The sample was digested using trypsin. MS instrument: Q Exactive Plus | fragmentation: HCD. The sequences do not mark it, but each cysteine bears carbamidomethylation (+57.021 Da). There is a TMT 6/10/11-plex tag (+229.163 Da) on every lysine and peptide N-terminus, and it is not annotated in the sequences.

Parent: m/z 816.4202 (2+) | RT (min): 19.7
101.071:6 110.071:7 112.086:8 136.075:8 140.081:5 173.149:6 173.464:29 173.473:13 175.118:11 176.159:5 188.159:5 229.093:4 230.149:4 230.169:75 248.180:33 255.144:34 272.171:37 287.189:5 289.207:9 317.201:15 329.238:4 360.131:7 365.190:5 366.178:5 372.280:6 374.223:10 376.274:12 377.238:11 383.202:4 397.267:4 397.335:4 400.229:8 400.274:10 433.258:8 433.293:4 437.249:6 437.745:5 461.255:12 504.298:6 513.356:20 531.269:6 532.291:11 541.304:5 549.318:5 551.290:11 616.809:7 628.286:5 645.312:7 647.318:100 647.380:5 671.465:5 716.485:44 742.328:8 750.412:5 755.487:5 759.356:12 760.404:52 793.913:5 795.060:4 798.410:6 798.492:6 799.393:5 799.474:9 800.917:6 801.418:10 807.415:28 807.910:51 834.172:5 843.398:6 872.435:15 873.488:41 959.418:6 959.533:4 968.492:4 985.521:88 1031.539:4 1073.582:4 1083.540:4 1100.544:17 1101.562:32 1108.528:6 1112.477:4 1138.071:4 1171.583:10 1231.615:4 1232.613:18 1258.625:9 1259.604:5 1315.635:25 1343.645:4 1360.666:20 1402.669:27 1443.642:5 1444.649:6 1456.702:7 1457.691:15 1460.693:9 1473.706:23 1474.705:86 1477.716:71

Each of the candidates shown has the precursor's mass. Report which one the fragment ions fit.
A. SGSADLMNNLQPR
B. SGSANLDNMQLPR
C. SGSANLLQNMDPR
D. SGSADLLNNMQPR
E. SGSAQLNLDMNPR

The answer is D. b and y ions matched: 17 for A, 11 for B, 11 for C, 22 for D and 11 for E.

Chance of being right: 99%
Fragment matches: 175.118 = y1 +R; 272.171 = y2 +P; 400.229 = y3 +Q; 531.269 = y4 +M; 645.312 = y5 +N; 759.356 = y6 +N; 872.435 = y7 +L; 985.521 = y8 +L; 1100.544 = y9 +D; 1171.583 = y10 +A; 1258.625 = y11 +S; 1315.635 = y12 +G; 317.201 = b1 +S; 374.223 = b2 +G; 461.255 = b3 +S; 532.291 = b4 +A; 647.318 = b5 +D; 760.404 = b6 +L; 873.488 = b7 +L; 1101.562 = b9 +NN; 1232.613 = b10 +M; 1360.666 = b11 +Q; 255.144 = y2-NH3; 383.202 = y3-NH3; 628.286 = y5-NH3; 742.328 = y6-NH3; 968.492 = y8-NH3; 1343.645 = b11-NH3; 289.207 = a1; 433.258 = a3; 504.298 = a4; 1073.582 = a9; 807.415 = prec-H2O++; 807.910 = prec-NH3++; 229.093 = NN internal; 360.131 = NNM internal; 101.071 = immonium Q; 112.086 = immonium R-NH3; 230.169 = cleaved tag